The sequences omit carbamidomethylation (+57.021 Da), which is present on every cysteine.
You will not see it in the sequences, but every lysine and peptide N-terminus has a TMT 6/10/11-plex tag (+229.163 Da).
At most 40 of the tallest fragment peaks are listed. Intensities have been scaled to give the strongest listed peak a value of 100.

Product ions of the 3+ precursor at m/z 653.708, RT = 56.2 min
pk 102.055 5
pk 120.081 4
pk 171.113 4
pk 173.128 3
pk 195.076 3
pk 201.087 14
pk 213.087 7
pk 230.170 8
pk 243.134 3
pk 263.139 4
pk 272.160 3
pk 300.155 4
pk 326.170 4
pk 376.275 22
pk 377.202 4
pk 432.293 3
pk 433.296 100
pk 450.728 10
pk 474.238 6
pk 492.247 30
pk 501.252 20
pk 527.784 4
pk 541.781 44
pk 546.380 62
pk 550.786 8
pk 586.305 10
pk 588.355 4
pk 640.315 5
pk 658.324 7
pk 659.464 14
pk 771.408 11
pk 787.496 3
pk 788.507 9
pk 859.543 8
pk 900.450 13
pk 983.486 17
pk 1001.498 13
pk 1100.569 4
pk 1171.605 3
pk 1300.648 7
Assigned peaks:
  376.275 y_1 +K
  433.296 y_2 +G
  546.380 y_3 +I
  659.464 y_4 +I
  788.507 y_5 +E
  859.543 y_6 +A
  474.238 b_2 +DE
  658.324 b_4 +PS
  771.408 b_5 +L
  900.450 b_6 +E
  1001.498 b_7 +T
  1100.569 b_8 +V
  1171.605 b_9 +A
  1300.648 b_10 +E
  640.315 b_4-H2O
  983.486 b_7-H2O
  171.113 internal VA
  201.087 internal AE
  243.134 internal LE
  272.160 internal TVA
  300.155 internal VAE
  102.055 immonium E
  230.170 whole tag
Assignment: DEPSLETVAEIIGK
Probability: 99%
Next best: none
Formula: C81[13C]8H149N17[15N]2O29
Calculated monoisotopic mass: 1958.0978 Da
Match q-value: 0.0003
Protein's organism: Oceanidesulfovibrio marinus

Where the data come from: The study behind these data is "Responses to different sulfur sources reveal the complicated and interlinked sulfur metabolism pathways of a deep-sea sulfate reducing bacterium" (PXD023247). The sample was obtained from Oceanidesulfovibrio marinus. Recorded for this sample: run type: fraction series; strain: CS1; material: cells. Peptides were generated by digestion with trypsin. The measurements used Q Exactive Plus as the mass spectrometer and HCD for fragmentation.